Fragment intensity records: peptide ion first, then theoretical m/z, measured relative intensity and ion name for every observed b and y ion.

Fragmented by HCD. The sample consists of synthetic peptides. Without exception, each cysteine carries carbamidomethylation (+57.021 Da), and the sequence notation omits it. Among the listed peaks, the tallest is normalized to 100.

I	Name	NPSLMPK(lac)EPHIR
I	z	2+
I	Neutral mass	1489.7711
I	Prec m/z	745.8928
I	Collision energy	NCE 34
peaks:
175.119:12 (y1)
212.103:20 (b2)
288.203:4 (y2)
299.135:7 (b3)
412.219:7 (b4)
425.262:1 (y3)
426.240:1 (y6++)
474.767:13 (y7++)
522.315:23 (y4)
540.287:3 (y8++)
543.260:4 (b5)
651.357:4 (y5)
688.871:1 (y11++)
851.473:4 (y6)
948.526:100 (y7)
1079.567:36 (y8)
1192.651:15 (y9)
1279.683:9 (y10)

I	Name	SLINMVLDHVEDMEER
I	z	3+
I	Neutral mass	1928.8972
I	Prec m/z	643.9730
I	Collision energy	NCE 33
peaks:
175.119:83 (y1)
201.123:100 (b2)
304.162:40 (y2)
314.207:14 (b3)
433.204:9 (y3)
522.724:38 (y8++)
564.245:46 (y4)
580.238:24 (y9++)
636.780:34 (y10++)
679.272:27 (y5)
686.314:48 (y11++)
751.834:27 (y12++)
808.314:79 (y6)
808.856:62 (y13++)
865.398:47 (y14++)
907.383:62 (y7)
1044.442:70 (y8)
1159.468:71 (y9)
1272.552:61 (y10)
1371.621:23 (y11)

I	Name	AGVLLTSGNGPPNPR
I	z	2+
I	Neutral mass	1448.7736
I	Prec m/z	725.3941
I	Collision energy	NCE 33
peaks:
129.066:1 (b2)
175.119:7 (y1)
228.134:45 (b3)
272.172:17 (y2)
341.218:26 (b4)
376.196:2 (y7++)
386.215:2 (y3)
454.302:4 (b5)
483.267:4 (y4)
498.746:1 (y10++)
555.350:1 (b6)
580.320:23 (y5)
637.342:19 (y6)
751.385:9 (y7)
808.406:31 (y8)
870.468:1 (b10)
895.438:53 (y9)
996.486:100 (y10)
1109.570:47 (y11)
1222.654:9 (y12)

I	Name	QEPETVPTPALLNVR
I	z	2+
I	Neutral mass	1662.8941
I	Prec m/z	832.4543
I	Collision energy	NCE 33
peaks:
175.119:4 (y1)
258.108:6 (b2)
274.187:1 (y2)
355.161:1 (b3)
388.230:1 (y3)
391.748:2 (y7++)
484.204:1 (b4)
490.798:1 (y9++)
501.314:1 (y4)
540.332:1 (y10++)
585.251:1 (b5)
614.398:1 (y5)
684.320:1 (b6)
685.436:1 (y6)
703.904:1 (y13++)
782.488:9 (y7)
883.536:2 (y8)
980.589:100 (y9)
1079.657:9 (y10)
1180.705:8 (y11)
1309.747:2 (y12)
1406.800:19 (y13)

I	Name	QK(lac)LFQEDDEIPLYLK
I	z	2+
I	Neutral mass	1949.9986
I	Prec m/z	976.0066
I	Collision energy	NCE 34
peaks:
147.113:16 (y1)
260.197:17 (y2)
329.182:48 (b2)
423.260:28 (y3)
442.266:31 (b3)
536.344:4 (y4)
589.334:3 (b4)
633.397:100 (y5)
746.481:8 (y6)
875.524:6 (y7)
990.551:4 (y8)
1105.578:11 (y9)
1205.532:4 (b9)
1234.620:17 (y10)
1362.679:7 (y11)
1509.747:11 (y12)
1622.831:8 (y13)

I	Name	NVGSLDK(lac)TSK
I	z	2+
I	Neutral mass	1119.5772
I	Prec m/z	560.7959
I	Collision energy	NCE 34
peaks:
147.113:9 (y1)
214.119:21 (b2)
234.145:5 (y2)
271.140:3 (b3)
335.193:10 (y3)
382.213:1 (y6++)
425.729:1 (y7++)
471.256:1 (b5)
535.309:15 (y4)
650.336:16 (y5)
763.420:9 (y6)
850.452:12 (y7)
907.473:100 (y8)
1006.542:2 (y9)

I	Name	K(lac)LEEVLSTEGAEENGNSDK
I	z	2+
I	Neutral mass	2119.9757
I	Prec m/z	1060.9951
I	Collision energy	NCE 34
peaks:
147.113:6 (y1)
262.140:8 (y2)
314.207:91 (b2)
349.172:11 (y3)
443.250:100 (b3)
463.215:20 (y4)
520.236:73 (y5)
572.293:68 (b4)
671.361:35 (b5)
784.445:10 (b6)

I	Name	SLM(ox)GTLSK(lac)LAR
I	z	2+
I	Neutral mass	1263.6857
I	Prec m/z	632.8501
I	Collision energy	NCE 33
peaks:
175.119:18 (y1)
201.123:21 (b2)
246.156:10 (y2)
348.159:6 (b3)
359.240:9 (y3)
405.180:2 (b4)
506.228:1 (b5)
532.792:4 (y9++)
559.356:12 (y4)
646.388:47 (y5)
759.472:42 (y6)
860.520:19 (y7)
917.541:100 (y8)
1064.577:22 (y9)

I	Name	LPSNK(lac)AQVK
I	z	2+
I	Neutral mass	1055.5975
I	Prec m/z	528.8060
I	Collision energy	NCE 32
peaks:
147.113:16 (y1)
211.144:9 (b2)
246.181:7 (y2)
298.176:2 (b3)
306.671:1 (b5++)
323.200:1 (y5++)
342.190:1 (b6++)
374.240:3 (y3)
380.222:1 (y6++)
406.219:1 (b7++)
412.219:1 (b4)
423.738:2 (y7++)
445.277:8 (y4)
455.753:1 (b8++)
472.264:100 (y8++)
612.335:2 (b5)
645.393:5 (y5)
683.372:2 (b6)
759.436:8 (y6)
811.431:2 (b7)
846.468:35 (y7)
910.499:1 (b8)
943.521:16 (y8)

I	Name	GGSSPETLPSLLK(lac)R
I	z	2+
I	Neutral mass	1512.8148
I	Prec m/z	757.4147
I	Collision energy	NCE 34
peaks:
115.050:2 (b2)
175.119:11 (y1)
202.082:5 (b3)
289.114:1 (b4)
375.235:3 (y2)
488.319:3 (y3)
601.403:1 (y4)
613.361:4 (y10++)
616.257:1 (b7)
688.435:5 (y5)
729.341:2 (b8)
785.488:100 (y6)
898.572:14 (y7)
999.620:23 (y8)
1128.662:9 (y9)
1225.715:32 (y10)

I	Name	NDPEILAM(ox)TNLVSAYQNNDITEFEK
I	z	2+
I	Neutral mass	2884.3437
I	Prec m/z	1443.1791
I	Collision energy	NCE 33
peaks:
147.113:31 (y1)
230.077:26 (b2)
327.130:24 (b3)
423.224:33 (y3)
456.173:100 (b4)
569.257:71 (b5)
653.314:73 (y5)
682.341:52 (b6)
753.378:31 (b7)
766.398:20 (y6)
1109.511:20 (y9)
1400.633:23 (y11)
1558.702:33 (y13)

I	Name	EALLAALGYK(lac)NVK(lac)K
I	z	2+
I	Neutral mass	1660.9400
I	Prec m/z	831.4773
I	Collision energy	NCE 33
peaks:
147.113:30 (y1)
201.087:62 (b2)
314.171:59 (b3)
347.229:52 (y2)
427.255:10 (b4)
446.297:19 (y3)
498.292:17 (b5)
560.340:36 (y4)
569.329:18 (b6)
760.456:25 (y5)
923.520:22 (y6)
980.541:100 (y7)
1093.625:58 (y8)
1164.662:66 (y9)
1235.699:56 (y10)
1348.783:17 (y11)

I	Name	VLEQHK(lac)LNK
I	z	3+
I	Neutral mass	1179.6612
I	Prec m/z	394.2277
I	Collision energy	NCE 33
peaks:
147.113:100 (y1)
213.160:21 (b2)
261.156:92 (y2)
356.211:37 (y5++)
374.240:43 (y3)
420.240:7 (y6++)
484.762:12 (y7++)
541.304:15 (y8++)
574.356:93 (y4)
711.415:86 (y5)
839.473:21 (y6)
968.516:25 (y7)